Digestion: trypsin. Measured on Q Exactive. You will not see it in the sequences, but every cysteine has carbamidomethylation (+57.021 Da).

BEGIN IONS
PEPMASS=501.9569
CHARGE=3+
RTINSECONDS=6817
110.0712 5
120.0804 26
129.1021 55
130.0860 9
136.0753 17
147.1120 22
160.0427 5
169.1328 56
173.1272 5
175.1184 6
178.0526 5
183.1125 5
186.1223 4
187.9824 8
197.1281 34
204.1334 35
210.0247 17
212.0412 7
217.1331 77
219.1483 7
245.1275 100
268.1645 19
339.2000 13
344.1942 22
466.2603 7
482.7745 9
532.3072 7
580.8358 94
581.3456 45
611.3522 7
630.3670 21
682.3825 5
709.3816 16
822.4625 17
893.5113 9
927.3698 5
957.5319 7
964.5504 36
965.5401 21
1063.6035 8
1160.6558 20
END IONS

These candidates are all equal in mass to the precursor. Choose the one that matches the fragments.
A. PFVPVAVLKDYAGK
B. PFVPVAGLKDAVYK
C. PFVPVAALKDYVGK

Answer: C (PFVPVAALKDYVGK). The counts of b and y ions that match are 13 for A, 12 for B and 17 for C.

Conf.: confident, 99%
Identified fragments: 147.1120 y1; 204.1334 y2; 466.2603 y4; 709.3816 y6; 822.4625 y7; 893.5113 y8; 964.5504 y9; 482.7745 y9 2+; 1063.6035 y10; 532.3072 y10 2+; 1160.6558 y11; 580.8358 y11 2+; 630.3670 y12 2+; 245.1275 b2; 344.1942 b3; 611.3522 b6; 682.3825 b7; 129.1021 y1-H2O; 130.0860 y1-NH3; 186.1223 y2-H2O; 217.1331 a2; 169.1328 VP-CO internal; 197.1281 VP internal; 268.1645 PVA internal; 339.2000 PVAA internal; 120.0804 immonium F; 136.0753 immonium Y